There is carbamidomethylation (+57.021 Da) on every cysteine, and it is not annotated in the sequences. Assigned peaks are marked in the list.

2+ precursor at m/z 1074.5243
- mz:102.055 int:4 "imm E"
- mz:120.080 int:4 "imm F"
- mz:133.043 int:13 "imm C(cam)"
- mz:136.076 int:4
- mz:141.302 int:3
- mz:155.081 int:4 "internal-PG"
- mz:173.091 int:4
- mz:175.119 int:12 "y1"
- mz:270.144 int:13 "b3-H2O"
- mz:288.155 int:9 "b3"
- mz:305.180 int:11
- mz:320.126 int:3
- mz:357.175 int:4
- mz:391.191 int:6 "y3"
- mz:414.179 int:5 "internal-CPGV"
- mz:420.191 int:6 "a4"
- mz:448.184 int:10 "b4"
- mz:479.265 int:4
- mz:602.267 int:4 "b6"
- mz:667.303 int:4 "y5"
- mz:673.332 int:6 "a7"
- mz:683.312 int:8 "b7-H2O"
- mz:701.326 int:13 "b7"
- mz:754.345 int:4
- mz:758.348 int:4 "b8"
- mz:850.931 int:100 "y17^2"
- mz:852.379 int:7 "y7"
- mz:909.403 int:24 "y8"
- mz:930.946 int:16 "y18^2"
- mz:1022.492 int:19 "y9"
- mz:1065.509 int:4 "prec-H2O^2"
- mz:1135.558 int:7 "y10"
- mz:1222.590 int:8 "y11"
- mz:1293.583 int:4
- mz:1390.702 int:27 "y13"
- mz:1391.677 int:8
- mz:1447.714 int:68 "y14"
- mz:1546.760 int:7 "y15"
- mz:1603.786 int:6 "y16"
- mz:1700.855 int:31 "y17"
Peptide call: SSLCPGVGPASILGGQFETDR
Estimated confidence: confident
Molecular formula: C91H146N26O32S; Mass error: +1.1 ppm; Backbone bonds with an ion: 14 of 20; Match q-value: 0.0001; Species: Marchantia polymorpha; Observed mass: 2147.034 Da; Stretches of unproven order: S1-L3, P9-A10, G15-Q16, F17-E18, T19-D20

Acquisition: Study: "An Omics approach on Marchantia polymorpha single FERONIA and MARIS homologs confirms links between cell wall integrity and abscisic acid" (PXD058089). Taxonomy: Marchantia polymorpha. Sample conditions: run type: fraction series; material: thallus with rhizoids; pooled conditions: Tak-1, Tak-2, Mpfer-1, Mpmri-1; extract: strong cation exchange fractionation; fraction: SCX fraction 6. The protease used was trypsin. The peptide ions were fragmented by HCD; the mass spectrometer was Q Exactive Plus.